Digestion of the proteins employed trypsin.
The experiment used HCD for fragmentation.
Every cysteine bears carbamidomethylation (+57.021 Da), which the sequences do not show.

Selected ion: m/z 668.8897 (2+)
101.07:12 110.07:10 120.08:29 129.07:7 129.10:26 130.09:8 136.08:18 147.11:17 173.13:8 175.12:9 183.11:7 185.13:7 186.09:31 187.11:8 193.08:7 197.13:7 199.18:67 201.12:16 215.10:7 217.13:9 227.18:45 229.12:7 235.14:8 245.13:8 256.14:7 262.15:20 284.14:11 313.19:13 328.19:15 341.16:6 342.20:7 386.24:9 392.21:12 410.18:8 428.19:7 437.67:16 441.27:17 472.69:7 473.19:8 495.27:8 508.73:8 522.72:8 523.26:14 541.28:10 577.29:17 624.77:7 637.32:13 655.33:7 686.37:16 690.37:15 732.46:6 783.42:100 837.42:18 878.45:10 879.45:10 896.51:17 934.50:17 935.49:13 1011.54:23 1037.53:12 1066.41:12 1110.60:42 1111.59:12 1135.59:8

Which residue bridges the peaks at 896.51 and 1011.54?
The match is aspartate (D): gap 115.03, residue mass 115.03.

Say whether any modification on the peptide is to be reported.
No.

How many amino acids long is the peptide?
12 residues in total.

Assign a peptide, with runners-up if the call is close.
- IIVDLPPEEALK (very strong)

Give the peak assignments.
y1 (147.11) | y6 (686.37) | y7 (783.42) | y7^2 (392.21) | y8 (896.51) | y9 (1011.54) | y10 (1110.60) | b2 (227.18) | b4 (441.27) | y1-H2O (129.10) | y1-NH3 (130.09) | a2 (199.18) | internal IVD (328.19) | internal PPEEAL (637.32)

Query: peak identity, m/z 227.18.
mz=227.18; ion=b2; description=the first 2 residues (II), charge 1+

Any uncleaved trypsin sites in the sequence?
No missed cleavages.

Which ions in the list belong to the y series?
y1, y6, y7, y8, y9 and y10.

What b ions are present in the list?
b2 and b4.